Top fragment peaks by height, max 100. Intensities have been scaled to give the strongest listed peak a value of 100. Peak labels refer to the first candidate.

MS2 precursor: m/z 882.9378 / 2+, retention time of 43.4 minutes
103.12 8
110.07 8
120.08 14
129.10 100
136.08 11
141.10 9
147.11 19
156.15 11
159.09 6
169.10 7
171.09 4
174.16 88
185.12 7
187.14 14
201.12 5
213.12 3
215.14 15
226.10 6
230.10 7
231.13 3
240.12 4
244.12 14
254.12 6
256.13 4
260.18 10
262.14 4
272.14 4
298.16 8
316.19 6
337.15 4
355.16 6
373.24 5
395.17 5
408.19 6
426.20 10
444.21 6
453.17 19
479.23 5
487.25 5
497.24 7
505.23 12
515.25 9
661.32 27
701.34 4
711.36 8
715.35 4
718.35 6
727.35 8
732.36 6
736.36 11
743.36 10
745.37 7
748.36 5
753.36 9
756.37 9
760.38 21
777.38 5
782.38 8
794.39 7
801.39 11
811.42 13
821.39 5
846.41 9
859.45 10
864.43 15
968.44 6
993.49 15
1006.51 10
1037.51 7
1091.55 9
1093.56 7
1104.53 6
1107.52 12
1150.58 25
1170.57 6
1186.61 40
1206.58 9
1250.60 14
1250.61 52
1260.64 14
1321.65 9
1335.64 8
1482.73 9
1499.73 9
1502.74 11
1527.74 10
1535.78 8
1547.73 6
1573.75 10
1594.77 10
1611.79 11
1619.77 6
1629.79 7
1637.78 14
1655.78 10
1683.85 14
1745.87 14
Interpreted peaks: y(1)-H2O at 129.10; y(11) at 1250.61; y(11)-CH4SO at 1186.61; y(6) at 661.32; y(7) at 760.38; immonium F at 120.08; b(13) at 1260.64; y(4) at 505.23; y(8) at 859.45; y(7)-NH3 at 743.36; y(9) at 1006.51; b(5)-H2O at 426.20; a(2) at 141.10; b(6) at 515.25; y(12) at 1321.65; b(6)-H2O at 497.24; b(2) at 169.10; b(11) at 1104.53; b(5) at 444.21; a(6) at 487.25; b(3) at 256.13; y(2) at 262.14
Possible identities:
#1 APSSTAPM(ox)FVVGVNEDK: moderate
#2 APSSTAP(ox)MFVVGVNEDK: very weak
Localization is not certain.
Observed mass: 1763.861 Da

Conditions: The proteins underwent trypsin digestion.